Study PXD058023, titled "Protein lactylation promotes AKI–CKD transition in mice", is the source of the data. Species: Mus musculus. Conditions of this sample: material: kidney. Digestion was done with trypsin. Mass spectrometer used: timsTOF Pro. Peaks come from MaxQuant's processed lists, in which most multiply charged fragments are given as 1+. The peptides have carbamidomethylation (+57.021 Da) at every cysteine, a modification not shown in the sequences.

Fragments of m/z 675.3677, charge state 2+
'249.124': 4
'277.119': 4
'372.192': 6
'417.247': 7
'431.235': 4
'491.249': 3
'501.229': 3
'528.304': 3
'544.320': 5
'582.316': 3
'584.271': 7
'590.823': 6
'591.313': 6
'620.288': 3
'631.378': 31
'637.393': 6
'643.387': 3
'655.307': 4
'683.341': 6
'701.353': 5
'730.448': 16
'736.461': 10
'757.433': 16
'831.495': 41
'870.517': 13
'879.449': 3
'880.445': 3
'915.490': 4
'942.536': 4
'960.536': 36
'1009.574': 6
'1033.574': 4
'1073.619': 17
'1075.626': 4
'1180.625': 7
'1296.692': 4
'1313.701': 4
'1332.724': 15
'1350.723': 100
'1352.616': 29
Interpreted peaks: 417.247 y3 +ELR, 631.378 y4 +K(hib), 730.448 y5 +V, 831.495 y6 +T, 960.536 y7 +E, 1073.619 y8 +L, 277.119 b2 +EF, 620.288 b5 +LET, 942.536 y7-H2O, 528.304 y8-H2O++, 372.192 b3-H2O, 501.229 b4-H2O, 701.353 b6-H2O, 915.490 b7-H2O, 249.124 a2, 491.249 internal FLET
Top candidate: EFLETVK(hib)ELR [90%]
Mods: hydroxyisobutyrylation on K7
Elemental formula: C61H100N14O20
Cleavages seen: 6 of 9
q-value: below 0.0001
Observed mass: 1348.721 Da